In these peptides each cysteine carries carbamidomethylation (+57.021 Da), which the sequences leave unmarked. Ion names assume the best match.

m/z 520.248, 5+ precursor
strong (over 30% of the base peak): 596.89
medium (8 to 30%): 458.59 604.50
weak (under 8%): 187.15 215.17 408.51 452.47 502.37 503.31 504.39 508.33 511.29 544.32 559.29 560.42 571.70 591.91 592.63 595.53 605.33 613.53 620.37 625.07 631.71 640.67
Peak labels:
458.59 → y12(3+)
215.17 → b2
613.53 → b10(2+)
604.50 → b10-18(2+)
187.15 → a2
Peptide call: TLTDQFFDKEPHEMATFGFHAK, probability 90%
Mods: none
Molecular formula: C119H169N29O35S
Calculated mass: 2596.2057 Da
Observed mass: 2596.204 Da

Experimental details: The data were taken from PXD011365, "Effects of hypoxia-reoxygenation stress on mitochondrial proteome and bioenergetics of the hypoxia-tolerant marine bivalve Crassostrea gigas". Sample species: Magallana gigas. Sample details: material: gill mitochondria; extract: phosphoprotein-enriched mitochondrial proteins. Proteins were subjected to digestion with trypsin. MS2 resolution: low (0.5 m/z tolerance).